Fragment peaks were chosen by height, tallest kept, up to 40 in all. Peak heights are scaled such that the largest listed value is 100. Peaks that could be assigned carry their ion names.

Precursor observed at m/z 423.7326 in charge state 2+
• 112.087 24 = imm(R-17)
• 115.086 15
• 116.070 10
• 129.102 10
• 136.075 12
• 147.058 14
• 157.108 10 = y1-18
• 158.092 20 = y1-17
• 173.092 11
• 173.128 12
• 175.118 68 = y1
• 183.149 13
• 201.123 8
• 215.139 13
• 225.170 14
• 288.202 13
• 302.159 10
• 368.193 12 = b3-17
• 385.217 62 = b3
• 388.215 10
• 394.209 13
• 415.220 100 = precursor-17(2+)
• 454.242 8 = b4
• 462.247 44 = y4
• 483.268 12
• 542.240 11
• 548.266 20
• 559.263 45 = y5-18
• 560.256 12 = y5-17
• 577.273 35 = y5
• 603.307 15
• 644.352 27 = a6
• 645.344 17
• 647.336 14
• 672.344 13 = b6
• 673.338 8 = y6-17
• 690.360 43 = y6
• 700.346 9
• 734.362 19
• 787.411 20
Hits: {"RLDS[Dehydrated]AFR": 0.90}
PTMs: dehydration on S4
Molecular formula: C37H59N13O10
Monoisotopic mass: 845.4508 Da
Precursor error: -0.2 ppm
Share of listed intensity explained: 63%
Bonds covered: 5 of 6
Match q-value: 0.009
Protein's organism: Homo sapiens
Precursor neutral mass: 845.451 Da
Order taken from the database: A5-F6

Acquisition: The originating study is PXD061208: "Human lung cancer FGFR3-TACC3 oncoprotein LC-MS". Sample organism: Homo sapiens. Sample conditions: strain: A549; material: cell lysate immunoprecipitate; genotype: FGFR3 overexpression; extract: anti-FLAG immunoprecipitation. Proteolysis: trypsin. The mass spectrometer used was Orbitrap Exploris 480, with HCD as the fragmentation method.